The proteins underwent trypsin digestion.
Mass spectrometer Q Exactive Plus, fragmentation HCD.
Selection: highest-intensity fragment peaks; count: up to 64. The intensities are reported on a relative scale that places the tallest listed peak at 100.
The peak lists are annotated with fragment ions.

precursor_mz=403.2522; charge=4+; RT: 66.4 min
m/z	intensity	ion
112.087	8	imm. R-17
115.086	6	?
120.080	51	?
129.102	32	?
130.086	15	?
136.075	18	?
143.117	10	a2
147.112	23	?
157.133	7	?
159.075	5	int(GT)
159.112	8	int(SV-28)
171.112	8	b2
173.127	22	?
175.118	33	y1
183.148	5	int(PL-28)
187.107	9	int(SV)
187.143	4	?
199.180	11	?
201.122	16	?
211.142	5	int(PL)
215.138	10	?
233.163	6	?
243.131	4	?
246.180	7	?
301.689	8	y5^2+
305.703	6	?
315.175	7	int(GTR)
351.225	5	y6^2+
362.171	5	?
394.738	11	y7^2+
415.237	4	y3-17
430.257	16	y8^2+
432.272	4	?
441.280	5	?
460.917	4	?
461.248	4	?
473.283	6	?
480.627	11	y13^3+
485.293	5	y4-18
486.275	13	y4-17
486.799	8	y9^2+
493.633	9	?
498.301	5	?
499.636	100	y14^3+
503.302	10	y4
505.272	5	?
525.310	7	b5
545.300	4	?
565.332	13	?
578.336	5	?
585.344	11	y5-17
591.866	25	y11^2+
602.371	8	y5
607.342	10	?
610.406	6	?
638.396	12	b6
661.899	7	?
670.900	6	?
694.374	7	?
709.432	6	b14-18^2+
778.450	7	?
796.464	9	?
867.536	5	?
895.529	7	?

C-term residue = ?
It is arginine (R).

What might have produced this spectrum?
IGTRPLLASVVATRR
ID confidence: very high
Could also be: none found

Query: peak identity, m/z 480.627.
That peak, m/z 480.627, is y13^3+: the last 13 residues (TRPLLASVVATRR), charge 3+.

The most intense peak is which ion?
The ion observed at m/z 499.636 is y14^3+. It represents the last 14 residues (GTRPLLASVVATRR), charge 3+.